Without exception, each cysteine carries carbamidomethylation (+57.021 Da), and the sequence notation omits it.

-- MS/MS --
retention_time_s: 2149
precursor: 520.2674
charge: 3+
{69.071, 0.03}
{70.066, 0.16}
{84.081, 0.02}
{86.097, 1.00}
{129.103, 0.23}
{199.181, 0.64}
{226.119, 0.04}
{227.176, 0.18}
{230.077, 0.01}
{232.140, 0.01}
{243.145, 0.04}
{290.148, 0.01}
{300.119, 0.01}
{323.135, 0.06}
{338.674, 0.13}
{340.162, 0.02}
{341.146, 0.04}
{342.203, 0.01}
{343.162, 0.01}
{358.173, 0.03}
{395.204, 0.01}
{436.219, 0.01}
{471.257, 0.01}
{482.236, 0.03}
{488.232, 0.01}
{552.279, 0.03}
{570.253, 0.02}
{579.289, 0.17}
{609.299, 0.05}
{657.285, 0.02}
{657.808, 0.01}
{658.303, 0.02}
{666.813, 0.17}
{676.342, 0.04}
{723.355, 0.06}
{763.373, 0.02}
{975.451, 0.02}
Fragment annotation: y2 +GR at 232.140, y3 +Y at 395.204, y4 +S at 482.236, y5 +P at 579.289, y5²⁺ at 290.148, y6 +P at 676.342, y6²⁺ at 338.674, y7 +S at 763.373, y9 +PD at 975.451, y9²⁺ at 488.232, y10²⁺ +K at 552.279, y11²⁺ +N at 609.299, y12²⁺ +D at 666.813, y13²⁺ +I at 723.355, b2 +II at 227.176, b3 +D at 342.203, y12-H2O²⁺ at 657.808, y12-NH3²⁺ at 658.303, a2 at 199.181, DN internal at 230.077, NK internal at 243.145, PDS internal at 300.119, IDN internal at 343.162, DNK internal at 358.173, IDNK internal at 471.257, imm P at 70.066, imm K-NH3 at 84.081, imm L/I at 86.097
Matches:
- IIDNKPDSPPSYGR - very strong
PTMs: none
Molecular formula: C68H107N19O23
Precursor mass error: +1.1 ppm
Intensity explained: 86%
Bonds covered: 11 of 13
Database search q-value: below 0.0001
Measured neutral mass: 1557.780 Da

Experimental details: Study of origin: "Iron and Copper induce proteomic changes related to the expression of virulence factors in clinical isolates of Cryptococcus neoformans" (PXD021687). Sample origin: Cryptococcus neoformans VNI. The sample: strain: clinical isolate 2807 (VNI); material: cytoplasmic protein extract of yeast cells; medium: minimal medium. Cleavage enzyme: trypsin. Source instrument: Q Exactive HF.